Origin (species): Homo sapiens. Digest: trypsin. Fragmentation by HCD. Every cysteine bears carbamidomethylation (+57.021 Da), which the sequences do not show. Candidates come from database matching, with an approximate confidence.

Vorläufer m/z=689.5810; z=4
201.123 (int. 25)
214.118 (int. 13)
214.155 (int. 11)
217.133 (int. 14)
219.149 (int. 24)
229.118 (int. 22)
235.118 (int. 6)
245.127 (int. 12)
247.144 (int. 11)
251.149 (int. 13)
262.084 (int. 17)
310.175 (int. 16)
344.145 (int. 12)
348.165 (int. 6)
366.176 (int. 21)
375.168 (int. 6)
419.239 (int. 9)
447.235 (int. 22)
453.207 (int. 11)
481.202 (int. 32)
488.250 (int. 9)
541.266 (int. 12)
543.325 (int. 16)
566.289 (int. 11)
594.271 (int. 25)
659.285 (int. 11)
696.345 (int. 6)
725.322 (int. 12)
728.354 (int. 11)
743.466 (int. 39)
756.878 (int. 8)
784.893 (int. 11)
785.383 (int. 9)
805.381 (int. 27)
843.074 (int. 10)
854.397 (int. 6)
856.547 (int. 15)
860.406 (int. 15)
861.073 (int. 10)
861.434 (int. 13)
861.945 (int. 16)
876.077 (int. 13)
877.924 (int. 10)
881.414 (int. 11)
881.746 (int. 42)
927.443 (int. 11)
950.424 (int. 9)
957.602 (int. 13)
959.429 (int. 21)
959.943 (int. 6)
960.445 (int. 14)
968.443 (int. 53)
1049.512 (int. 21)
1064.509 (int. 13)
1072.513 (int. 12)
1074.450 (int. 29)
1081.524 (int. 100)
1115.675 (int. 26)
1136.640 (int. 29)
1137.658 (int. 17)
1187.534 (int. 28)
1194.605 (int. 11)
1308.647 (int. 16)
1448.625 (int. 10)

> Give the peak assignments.
  310.175 y2 +YK
  447.235 y3 +H
  805.381 y6 +DKD
  968.443 y7 +Y
  1081.524 y8 +L
  541.266 y8++
  1194.605 y9 +I
  1308.647 y10 +N
  728.354 y11++ +M[+15.9949]
  784.893 y12++ +L
  877.924 y14++ +AD
  843.074 y20+++
  881.414 y21+++ +D
  229.118 b2 +LD
  344.145 b3 +D
  1072.513 b9
  1187.534 b10 +D
  594.271 b10++
  950.424 y7-H2O
  1064.509 y8-NH3
  201.123 a2
  217.133 internal-PF-CO
  235.118 internal-HP
  245.127 internal-PF
  251.149 internal-IH
  262.084 internal-M[+15.9949]N
  366.176 internal-DIH
  375.168 internal-LM[+15.9949]N
  481.202 internal-DDIH
  488.250 internal-LM[+15.9949]NI

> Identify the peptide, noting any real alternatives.
- LDDIHPFYADLM[+15.9949]NILYDKDHYK | 99%

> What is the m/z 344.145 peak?
m/z 344.145 is assigned as b3, that is, the first 3 residues (LDD), charge 1+.

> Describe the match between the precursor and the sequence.
The calculated value is m/z 689.5823, and the resulting error is -1.8 ppm.

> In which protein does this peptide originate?
GTP-binding protein 4 (GTPBP4, Q9BZE4), residues 72 to 93.